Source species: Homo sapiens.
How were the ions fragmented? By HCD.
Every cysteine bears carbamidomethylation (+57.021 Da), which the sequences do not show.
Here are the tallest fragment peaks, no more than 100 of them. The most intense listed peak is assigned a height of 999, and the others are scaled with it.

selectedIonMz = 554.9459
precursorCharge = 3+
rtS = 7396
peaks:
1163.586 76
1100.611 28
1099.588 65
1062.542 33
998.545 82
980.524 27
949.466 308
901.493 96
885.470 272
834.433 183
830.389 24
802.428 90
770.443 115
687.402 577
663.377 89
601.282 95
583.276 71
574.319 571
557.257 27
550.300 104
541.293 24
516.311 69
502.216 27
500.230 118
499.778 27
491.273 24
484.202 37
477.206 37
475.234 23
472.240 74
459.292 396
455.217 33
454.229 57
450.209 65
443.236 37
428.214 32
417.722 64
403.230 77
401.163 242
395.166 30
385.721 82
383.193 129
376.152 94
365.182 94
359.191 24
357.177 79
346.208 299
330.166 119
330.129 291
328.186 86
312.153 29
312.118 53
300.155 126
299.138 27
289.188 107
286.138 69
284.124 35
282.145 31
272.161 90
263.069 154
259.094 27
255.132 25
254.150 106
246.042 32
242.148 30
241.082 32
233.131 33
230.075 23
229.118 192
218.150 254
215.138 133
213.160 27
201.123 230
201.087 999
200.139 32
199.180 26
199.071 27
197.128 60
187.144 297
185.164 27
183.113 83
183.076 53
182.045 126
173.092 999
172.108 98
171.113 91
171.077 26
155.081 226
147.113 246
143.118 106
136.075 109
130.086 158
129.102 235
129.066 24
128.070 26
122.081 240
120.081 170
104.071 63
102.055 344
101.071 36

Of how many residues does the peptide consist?
Residues: 16.

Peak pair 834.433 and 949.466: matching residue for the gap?
The residue mass of aspartate (D) is 115.027, which matches the gap of 115.033.

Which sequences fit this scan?
AEEAVTLDM(ox)LDLGAAK, probability 99%

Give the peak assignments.
147.113 y1+; 218.150 y2+; 289.188 y3+; 346.208 y4+; 459.292 y5+; 574.319 y6+; 687.402 y7+; 834.433 y8+; 417.722 y8++; 949.466 y9+; 475.234 y9++; 1062.542 y10+; 1163.586 y11+; 201.087 b2+; 330.129 b3+; 401.163 b4+; 500.230 b5+; 601.282 b6+; 129.102 y1-H2O+; 130.086 y1-NH3+; 200.139 y2-H2O+; 201.123 y2-NH3+; 272.161 y3-NH3+; 770.443 y8-CH4SO+; 385.721 y8-CH4SO++; 885.470 y9-CH4SO+; 443.236 y9-CH4SO++; 998.545 y10-CH4SO+; 183.076 b2-H2O+; 312.118 b3-H2O+; 583.276 b6-H2O+; 173.092 a2+; 472.240 a5+; 101.071 GA-CO internal; 129.066 GA internal; 143.118 AV-CO internal; 171.113 AV internal; 187.144 TL-CO internal; 197.128 TL-H2O internal; 215.138 TL internal; 229.118 LD internal; 241.082 EE-H2O internal; 242.148 LGA internal; 259.094 EE internal; 263.069 DM(ox) internal; 282.145 EAV-H2O internal; 286.138 DLG internal; 300.155 EAV internal; 312.153 TLD-H2O internal; 330.166 TLD internal; 357.177 DLGA internal; 376.152 LDM(ox) internal; 102.055 immonium E